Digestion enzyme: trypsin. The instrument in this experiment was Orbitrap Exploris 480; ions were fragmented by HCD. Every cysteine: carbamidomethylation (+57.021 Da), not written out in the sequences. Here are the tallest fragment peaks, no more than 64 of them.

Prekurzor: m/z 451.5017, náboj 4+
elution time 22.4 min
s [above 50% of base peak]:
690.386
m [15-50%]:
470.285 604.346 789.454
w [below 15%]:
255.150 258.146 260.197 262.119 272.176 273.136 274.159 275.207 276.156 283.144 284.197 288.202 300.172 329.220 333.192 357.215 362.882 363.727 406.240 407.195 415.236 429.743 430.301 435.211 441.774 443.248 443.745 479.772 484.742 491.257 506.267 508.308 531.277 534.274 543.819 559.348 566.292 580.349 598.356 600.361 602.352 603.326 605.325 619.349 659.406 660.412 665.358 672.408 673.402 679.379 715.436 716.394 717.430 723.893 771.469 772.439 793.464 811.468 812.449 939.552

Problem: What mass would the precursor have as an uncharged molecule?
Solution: From (m/z − 1.00728) × 4 we get 1801.978 Da.

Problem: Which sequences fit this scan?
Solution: {"VTGVSCLFGGVKPPEKK": "99%"}

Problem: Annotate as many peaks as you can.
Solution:
275.207,y2 +KK
598.356,y5 +PPE
363.727,y6++ +K
441.774,y8++ +GV
470.285,y9++ +G
543.819,y10++ +F
362.882,y10+++
600.361,y11++ +L
723.893,y13++ +SC
258.146,b3 +VTG
357.215,b4 +V
603.326,b12++
580.349,y5-H2O
329.220,a4
Likely interfering peptide: IVAIVMEK (2+), giving y2 276.156, b3 284.197, y3 407.195, y4 506.267, y5 619.349, y6 690.386, y7 789.454